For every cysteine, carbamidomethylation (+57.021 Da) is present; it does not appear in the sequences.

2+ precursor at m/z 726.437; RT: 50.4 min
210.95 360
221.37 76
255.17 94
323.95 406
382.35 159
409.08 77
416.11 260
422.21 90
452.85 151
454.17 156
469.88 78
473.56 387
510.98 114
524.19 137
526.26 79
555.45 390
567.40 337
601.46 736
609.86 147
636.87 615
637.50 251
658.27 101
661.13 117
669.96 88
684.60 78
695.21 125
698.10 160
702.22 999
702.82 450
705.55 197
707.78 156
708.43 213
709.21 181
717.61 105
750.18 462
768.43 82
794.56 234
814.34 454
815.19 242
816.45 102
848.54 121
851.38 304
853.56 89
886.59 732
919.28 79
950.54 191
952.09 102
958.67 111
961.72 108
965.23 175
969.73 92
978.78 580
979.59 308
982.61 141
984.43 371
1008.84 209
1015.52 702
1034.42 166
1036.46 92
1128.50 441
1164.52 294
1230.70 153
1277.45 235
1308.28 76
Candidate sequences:
1. LPLIEAITQGQLR (99%)
Mods: none
Formula: C65H114N18O19
Theoretical neutral mass: 1450.8508 Da
Explained intensity: 42%
Bonds covered: 11 of 12
Protein match: Large ribosomal subunit protein bL19 (rplS, A0A2T5IAE0)
Taxon: Trichococcus patagoniensis
Precursor neutral mass: 1450.859 Da
Specificity: one end was not made by the enzyme
Fragment matches:
210.95	b2
323.95	b3
409.08	a4
416.11	y3
601.46	y5
637.50	b6
669.96	y12 2+
702.22	y6
717.61	precursor-H2O 2+
750.18	b7
851.38	b8
886.59	y8
1015.52	y9
1036.46	b10
1128.50	y10
1164.52	b11
1277.45	b12

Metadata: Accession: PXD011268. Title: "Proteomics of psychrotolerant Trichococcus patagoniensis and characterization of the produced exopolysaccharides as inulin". The sample was obtained from Trichococcus patagoniensis. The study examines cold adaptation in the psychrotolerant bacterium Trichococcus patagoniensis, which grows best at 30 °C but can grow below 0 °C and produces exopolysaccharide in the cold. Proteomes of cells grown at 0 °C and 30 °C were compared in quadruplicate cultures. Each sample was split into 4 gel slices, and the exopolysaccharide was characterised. Cells lysed by French press; 40 µg protein run briefly on SDS gel, Coomassie stained, reduced and carbamidomethylated, cut into 4 slices, in-gel trypsin digestion; nanoLC–LTQ-Orbitrap XL MS/MS. The sample: strain: DSM 18806T; material: cells; treatment: growth at 0 °C; extract: French press lysate, in-gel tryptic digest; fraction: gel slice d. enzyme=trypsin. Fragmented using CID. Fragment m/z values are accurate only to about 0.5.